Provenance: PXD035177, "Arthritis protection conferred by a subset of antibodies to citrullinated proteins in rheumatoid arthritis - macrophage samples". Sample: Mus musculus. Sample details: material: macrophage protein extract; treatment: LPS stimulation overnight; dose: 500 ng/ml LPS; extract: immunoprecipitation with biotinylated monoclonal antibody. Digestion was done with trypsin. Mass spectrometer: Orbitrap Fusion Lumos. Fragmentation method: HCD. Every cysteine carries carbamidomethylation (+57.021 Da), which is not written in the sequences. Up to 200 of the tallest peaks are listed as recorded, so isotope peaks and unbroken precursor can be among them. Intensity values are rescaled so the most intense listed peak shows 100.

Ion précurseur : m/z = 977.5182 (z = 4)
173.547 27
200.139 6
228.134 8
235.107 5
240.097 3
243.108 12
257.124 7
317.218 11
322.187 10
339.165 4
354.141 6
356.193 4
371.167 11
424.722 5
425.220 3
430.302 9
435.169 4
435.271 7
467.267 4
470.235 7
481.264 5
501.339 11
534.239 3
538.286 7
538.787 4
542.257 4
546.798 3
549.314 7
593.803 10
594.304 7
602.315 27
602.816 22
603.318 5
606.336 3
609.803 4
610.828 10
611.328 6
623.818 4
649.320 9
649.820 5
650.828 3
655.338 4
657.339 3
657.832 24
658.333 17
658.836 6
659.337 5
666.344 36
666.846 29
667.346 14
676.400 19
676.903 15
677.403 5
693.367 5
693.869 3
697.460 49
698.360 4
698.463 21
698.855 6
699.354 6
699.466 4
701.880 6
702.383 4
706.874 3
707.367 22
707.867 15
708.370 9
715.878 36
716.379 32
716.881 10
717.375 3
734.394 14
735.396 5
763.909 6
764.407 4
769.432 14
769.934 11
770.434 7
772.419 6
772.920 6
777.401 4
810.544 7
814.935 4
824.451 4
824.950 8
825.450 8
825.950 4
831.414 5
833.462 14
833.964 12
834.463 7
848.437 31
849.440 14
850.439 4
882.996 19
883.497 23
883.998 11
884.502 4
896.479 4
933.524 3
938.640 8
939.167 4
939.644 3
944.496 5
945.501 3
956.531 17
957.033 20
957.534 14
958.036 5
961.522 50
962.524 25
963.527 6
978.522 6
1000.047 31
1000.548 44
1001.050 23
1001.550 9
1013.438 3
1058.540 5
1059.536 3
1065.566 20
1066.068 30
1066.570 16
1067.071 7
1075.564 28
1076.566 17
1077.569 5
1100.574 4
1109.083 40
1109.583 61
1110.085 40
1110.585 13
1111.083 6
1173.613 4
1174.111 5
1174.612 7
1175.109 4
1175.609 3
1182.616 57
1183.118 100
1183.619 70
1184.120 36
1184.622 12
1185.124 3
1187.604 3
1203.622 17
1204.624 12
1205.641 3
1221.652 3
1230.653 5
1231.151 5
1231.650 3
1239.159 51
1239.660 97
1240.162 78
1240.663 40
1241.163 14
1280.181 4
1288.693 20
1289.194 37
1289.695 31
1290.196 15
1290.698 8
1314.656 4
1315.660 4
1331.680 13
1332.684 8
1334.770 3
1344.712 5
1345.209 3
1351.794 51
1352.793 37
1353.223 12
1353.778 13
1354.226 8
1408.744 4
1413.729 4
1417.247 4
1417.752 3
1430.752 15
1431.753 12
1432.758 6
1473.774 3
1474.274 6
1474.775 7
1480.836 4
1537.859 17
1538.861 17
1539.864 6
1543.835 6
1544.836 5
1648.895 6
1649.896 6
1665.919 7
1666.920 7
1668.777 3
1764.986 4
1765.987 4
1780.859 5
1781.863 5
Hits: {"ALHLNGQNINQQVIFSMSFVQGEPSNDKIPVALGLK": "99%"}
Modifications: none
Error: -0.6 ppm
Backbone bonds with an ion: 27 of 35
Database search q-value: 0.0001
Source protein: Interleukin-1 beta (Il1b, P10749)
Location: 145-180
Organism: Mus musculus
Order not fixed by the main ion series: A1-H3, P24-D27, P30-V31, G34-K36
Annotation: 200.14: int. LN-CO; 228.13: int. LN; 235.11: int. FS; 243.11: int. QN; 257.12: int. QQ; 317.22: y3; 322.19: b3; 356.19: int. QNI; 371.17: int. NQQ; 424.72: b8^2; 425.22: b8^2+i; 430.30: y4; 435.27: b4; 470.24: int. QNIN; 481.26: b9^2; 501.34: y5; 538.29: b10^2; 538.79: b10^2+i; 542.26: int. PSNDK; 549.31: b5; 593.80: b11-NH3^2; 594.30: b11-NH3^2+i; 602.32: b11^2; 602.82: b11^2+i; 603.32: b11^2+2i; 606.34: b6; 655.34: int. PSNDKI; 657.34: b12-H2O^2; 657.83: b12-NH3^2; 658.33: b12-NH3^2+i; 658.84: b12-NH3^2+2i; 659.34: b12-NH3^2+3i; 666.34: b12^2; 666.85: b12^2+i; 667.35: b12^2+2i; 676.40: y13^2; 676.90: y13^2+i; 677.40: y13^2+2i; 697.46: y7; 698.46: y7+i; 699.47: y7+2i; 706.87: b13-H2O^2; 707.37: b13-NH3^2; 707.87: b13-NH3^2+i; 708.37: b13-NH3^2+2i; 715.88: b13^2; 716.38: b13^2+i; 716.88: b13^2+2i; 734.39: b7; 735.40: b7+i; 763.91: b14-NH3^2; 764.41: b14-NH3^2+i; 769.43: y15^2; 769.93: y15^2+i; 770.43: y15^2+2i; 772.42: b14^2; 772.92: b14^2+i; 810.54: y8; 824.45: y16-H2O^2; 824.95: y16-NH3^2; 825.45: y16-NH3^2+i; 825.95: y16-NH3^2+2i; 831.41: b8-NH3; 833.46: y16^2; 833.96: y16^2+i; 834.46: y16^2+2i; 848.44: b8; 849.44: b8+i; 850.44: b8+2i; 883.00: y17^2; 883.50: y17^2+i; 884.00: y17^2+2i; 884.50: y17^2+3i; 933.52: a9; 938.64: y9; 939.64: y9+i; 944.50: b9-NH3; 945.50: b9-NH3+i; 956.53: y18^2; 957.03: y18^2+i; 957.53: y18^2+2i; 958.04: y18^2+3i; 961.52: b9; 962.52: b9+i; 963.53: b9+2i; 1000.05: y19^2; 1000.55: y19^2+i; 1001.05: y19^2+2i; 1001.55: y19^2+3i; 1065.57: y20^2; 1066.07: y20^2+i; 1066.57: y20^2+2i; 1067.07: y20^2+3i; 1075.56: b10; 1076.57: b10+i; 1077.57: b10+2i; 1100.57: y21-NH3^2; 1109.08: y21^2; 1109.58: y21^2+i; 1110.09: y21^2+2i; 1110.59: y21^2+3i; 1173.61: y22-H2O^2; 1174.11: y22-H2O^2+i; 1174.61: y22-H2O^2+2i; 1175.11: y22-H2O^2+3i; 1182.62: y22^2; 1183.12: y22^2+i; 1183.62: y22^2+2i; 1184.12: y22^2+3i; 1203.62: b11; 1204.62: b11+i; 1230.65: y23-NH3^2; 1231.15: y23-NH3^2+i; 1231.65: y23-NH3^2+2i; 1239.16: y23^2; 1239.66: y23^2+i; 1240.16: y23^2+2i; 1240.66: y23^2+3i; 1280.18: y24-NH3^2; 1288.69: y24^2; 1289.19: y24^2+i; 1289.70: y24^2+2i; 1290.20: y24^2+3i; 1314.66: b12-NH3; 1315.66: b12-NH3+i; 1331.68: b12; 1332.68: b12+i; 1334.77: y13-NH3; 1351.79: y13; 1352.79: y13+i; 1413.73: b13-NH3; 1430.75: b13; 1431.75: b13+i; 1432.76: b13+2i; 1473.77: y27^2; 1474.27: y27^2+i; 1474.78: y27^2+2i; 1480.84: y14; 1537.86: y15; 1538.86: y15+i; 1539.86: y15+2i; 1543.84: b14; 1544.84: b14+i; 1648.90: y16-NH3; 1649.90: y16-NH3+i; 1665.92: y16; 1666.92: y16+i; 1764.99: y17; 1765.99: y17+i